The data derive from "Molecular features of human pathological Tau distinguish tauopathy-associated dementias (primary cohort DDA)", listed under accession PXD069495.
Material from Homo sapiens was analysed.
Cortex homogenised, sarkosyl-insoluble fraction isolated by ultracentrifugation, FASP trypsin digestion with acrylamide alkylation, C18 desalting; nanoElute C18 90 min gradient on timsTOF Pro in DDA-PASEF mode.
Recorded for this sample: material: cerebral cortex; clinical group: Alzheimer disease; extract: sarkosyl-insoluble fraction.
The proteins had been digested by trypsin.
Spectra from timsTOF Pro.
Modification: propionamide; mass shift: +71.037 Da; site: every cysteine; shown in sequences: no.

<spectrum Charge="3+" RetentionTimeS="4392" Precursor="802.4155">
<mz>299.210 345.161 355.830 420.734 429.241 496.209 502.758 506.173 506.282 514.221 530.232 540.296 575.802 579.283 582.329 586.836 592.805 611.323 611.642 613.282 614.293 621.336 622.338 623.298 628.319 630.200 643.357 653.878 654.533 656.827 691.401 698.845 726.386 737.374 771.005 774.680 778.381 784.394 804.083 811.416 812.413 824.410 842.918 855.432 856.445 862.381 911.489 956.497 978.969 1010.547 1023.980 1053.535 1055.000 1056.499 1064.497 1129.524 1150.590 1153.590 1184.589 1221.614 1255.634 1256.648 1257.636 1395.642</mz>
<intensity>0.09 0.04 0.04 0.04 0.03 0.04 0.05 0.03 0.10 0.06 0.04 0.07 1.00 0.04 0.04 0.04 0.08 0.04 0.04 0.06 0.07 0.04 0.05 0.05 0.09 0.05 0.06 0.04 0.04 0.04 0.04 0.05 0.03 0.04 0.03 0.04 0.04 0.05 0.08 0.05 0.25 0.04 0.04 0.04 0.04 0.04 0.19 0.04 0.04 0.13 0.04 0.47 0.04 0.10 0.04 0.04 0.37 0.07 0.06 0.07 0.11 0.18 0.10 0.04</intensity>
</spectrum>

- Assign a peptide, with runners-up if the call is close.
  AKVPADTEVVCAPPTAYIDFAR, probability 0.99

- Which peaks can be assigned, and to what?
  621.336 [y(5)], 784.394 [y(6)], 855.432 [y(7)], 956.497 [y(8)], 1053.535 [y(9)], 1150.590 [y(10)], 575.802 [y(10)++], 1221.614 [y(11)], 611.323 [y(11)++], 299.210 [b(3)], 582.329 [b(6)], 812.413 [b(8)], 911.489 [b(9)], 1010.547 [b(10)], 1184.589 [b(11)], 592.805 [b(11)++], 1255.634 [b(12)], 628.319 [b(12)++], 811.416 [b(16)++], 345.161 [internal VCA], 613.282 [internal PADTEV]